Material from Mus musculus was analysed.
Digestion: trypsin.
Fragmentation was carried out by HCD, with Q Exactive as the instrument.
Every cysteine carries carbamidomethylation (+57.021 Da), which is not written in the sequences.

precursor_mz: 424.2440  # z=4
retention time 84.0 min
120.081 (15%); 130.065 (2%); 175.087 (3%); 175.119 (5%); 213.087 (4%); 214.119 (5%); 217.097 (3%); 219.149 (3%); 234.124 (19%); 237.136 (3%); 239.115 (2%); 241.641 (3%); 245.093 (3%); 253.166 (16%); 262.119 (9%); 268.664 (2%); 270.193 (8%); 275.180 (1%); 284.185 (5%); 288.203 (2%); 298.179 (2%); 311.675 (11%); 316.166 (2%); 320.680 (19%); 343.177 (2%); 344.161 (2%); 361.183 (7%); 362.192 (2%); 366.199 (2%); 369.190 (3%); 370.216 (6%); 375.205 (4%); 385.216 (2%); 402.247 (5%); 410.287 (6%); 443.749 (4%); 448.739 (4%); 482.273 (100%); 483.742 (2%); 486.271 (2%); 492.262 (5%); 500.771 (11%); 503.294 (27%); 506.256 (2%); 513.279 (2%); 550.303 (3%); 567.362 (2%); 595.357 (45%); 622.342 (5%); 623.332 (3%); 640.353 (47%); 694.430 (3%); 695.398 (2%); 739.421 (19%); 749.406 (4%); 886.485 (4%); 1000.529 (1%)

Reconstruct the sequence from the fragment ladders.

The precursor ion (m/z 424.2440, charge 4+) has a neutral mass of 1692.947 Da.

y series | from C-terminus | start H2O + H+ (19.018):
y1 175.119: +156.101 = R
y2 288.203: +113.084 = L/I
y3 402.247: +114.044 = N
y4 503.294: +101.047 = T
y5 640.353: +137.059 = H
y6 739.421: +99.068 = V
y7 886.485: +147.064 = F
y8 1000.529: +114.044 = N
Delta mass, final y ion to intact peptide (MH+): 693.43 = a stretch of undetermined residues

The b-ion series, read from the N-terminus, with a start of 1.007 (one proton):
b2 270.193: +269.186 = maybe L/I + R; order not shown
b4 482.273: +212.080 = maybe D + P; order not shown
b5 595.357: +113.084 = L/I
b6 694.430: +99.073 = V

The steps fix <269.186><212.080>LVNFVHTNLR, where a mass stands for residues that they leave open. I and L are not distinguished.

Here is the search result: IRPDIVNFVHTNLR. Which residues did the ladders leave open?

Gap 269.186 -> IR (269.185)
Gap 212.080 -> PD (212.080)
The whole peptide comes to 1692.942 Da, against 1692.947 measured.

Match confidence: firm, 99%
Peaks accounted for:
120.081 Imm-F
175.119 y1
213.087 int PD
214.119 int VN
234.124 int NF-CO
237.136 int VH
239.115 int HT
241.641 b4²⁺
253.166 b2-NH3
262.119 int NF
270.193 b2
288.203 y2
298.179 b5²⁺
311.675 y5-H2O²⁺
320.680 y5²⁺
369.190 int RPD
370.216 y6²⁺
385.216 y3-NH3
402.247 y3
443.749 y7²⁺
482.273 b4
486.271 y4-NH3
492.262 y8-NH3²⁺
500.771 y8²⁺
503.294 y4
550.303 y9²⁺
567.362 a5
595.357 b5
622.342 y5-H2O
623.332 y5-NH3
640.353 y5
694.430 b6
739.421 y6
886.485 y7
1000.529 y8